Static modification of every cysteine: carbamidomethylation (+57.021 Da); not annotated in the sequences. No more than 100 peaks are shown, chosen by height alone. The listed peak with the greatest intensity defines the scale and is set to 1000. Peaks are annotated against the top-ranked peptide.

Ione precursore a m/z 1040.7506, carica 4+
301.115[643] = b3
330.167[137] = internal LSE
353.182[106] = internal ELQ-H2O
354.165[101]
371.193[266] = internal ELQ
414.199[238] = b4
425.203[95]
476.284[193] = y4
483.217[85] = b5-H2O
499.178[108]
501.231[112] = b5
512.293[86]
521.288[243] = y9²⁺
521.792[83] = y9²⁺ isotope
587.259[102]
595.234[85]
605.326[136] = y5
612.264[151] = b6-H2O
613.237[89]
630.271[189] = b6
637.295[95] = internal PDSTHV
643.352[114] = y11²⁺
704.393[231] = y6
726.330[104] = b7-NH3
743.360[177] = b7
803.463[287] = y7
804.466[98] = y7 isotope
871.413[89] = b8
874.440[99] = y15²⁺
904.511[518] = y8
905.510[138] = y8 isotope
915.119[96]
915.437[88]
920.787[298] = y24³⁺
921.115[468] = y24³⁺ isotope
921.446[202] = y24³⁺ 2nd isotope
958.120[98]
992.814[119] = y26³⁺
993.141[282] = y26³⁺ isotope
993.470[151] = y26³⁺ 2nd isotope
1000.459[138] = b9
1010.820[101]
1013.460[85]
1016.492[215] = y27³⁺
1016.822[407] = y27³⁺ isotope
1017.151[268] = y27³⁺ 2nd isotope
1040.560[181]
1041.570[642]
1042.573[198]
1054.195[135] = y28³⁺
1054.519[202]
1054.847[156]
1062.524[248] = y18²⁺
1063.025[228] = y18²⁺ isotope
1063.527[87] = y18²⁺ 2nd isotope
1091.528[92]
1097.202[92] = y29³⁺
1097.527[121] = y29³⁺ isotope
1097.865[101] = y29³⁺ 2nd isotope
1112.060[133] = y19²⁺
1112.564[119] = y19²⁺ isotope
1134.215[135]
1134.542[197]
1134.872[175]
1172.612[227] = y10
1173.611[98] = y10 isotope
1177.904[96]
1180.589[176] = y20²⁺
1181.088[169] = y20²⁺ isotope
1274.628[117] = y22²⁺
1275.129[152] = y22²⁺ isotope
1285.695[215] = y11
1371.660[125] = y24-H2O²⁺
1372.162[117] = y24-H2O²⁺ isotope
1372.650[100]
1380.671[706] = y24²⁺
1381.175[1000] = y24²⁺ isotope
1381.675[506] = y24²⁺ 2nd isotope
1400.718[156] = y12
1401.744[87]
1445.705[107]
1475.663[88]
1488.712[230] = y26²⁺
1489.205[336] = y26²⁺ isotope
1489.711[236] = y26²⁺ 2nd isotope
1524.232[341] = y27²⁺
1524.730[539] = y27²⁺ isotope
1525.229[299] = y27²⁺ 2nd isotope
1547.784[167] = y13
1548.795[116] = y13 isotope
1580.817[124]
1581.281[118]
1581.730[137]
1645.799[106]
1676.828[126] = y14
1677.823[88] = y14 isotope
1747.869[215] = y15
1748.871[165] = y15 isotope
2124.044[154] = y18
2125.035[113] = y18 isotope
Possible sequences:
  NADLSELQEIASEPDSTHVYNVAEFDLMHTVVESLTR, probability 0.99
Modifications: none
Bonds covered: 26 of 36
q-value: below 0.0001
Source protein: Collagen alpha-1(XIV) chain (Col14a1, Q80X19)
Location: 297-333
Organism: Mus musculus
Precursor neutral mass: 4158.973 Da
Order not shown by the fragments: N1-D3, S12-E13, P14-D15, S16-T17, Y20-V22, S34-R37

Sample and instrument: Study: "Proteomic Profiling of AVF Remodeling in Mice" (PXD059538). The biological source of the sample is Mus musculus. Protease for the digest: trypsin. The instrument in this experiment was Q Exactive HF.